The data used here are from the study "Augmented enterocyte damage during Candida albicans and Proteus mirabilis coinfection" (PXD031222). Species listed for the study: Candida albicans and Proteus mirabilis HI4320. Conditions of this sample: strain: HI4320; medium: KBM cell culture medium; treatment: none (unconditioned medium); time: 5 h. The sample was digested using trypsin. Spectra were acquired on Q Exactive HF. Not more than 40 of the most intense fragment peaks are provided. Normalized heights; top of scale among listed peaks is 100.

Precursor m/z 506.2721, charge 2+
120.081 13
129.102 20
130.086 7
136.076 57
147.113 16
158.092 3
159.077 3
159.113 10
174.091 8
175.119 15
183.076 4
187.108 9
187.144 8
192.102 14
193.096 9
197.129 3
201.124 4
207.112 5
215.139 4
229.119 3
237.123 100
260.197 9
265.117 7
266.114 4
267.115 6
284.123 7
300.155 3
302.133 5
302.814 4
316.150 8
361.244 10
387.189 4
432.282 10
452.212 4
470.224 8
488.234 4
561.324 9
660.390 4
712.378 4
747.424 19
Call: TYSVEATLK (99%)
Mods: none
Chemical formula: C45H74N10O16
Monoisotopic mass: 1010.5284 Da
Mass error: +1.2 ppm
Identified fragments: y1 +K at 147.113 | y2 +L at 260.197 | y3 +T at 361.244 | y4 +A at 432.282 | y5 +E at 561.324 | y6 +V at 660.390 | y7 +S at 747.424 | b2 +TY at 265.117 | y1-H2O at 129.102 | y1-NH3 at 130.086 | a2 at 237.123 | internal-SV-CO at 159.113 | internal-SV at 187.108 | internal-TL-CO at 187.144 | internal-TL-H2O at 197.129 | internal-VE-CO at 201.124 | internal-TL at 215.139 | internal-VE at 229.119 | internal-EAT-H2O at 284.123 | internal-VEA at 300.155 | internal-EAT at 302.133 | internal-SVE at 316.150 | internal-SVEA at 387.189 | Y immonium at 136.076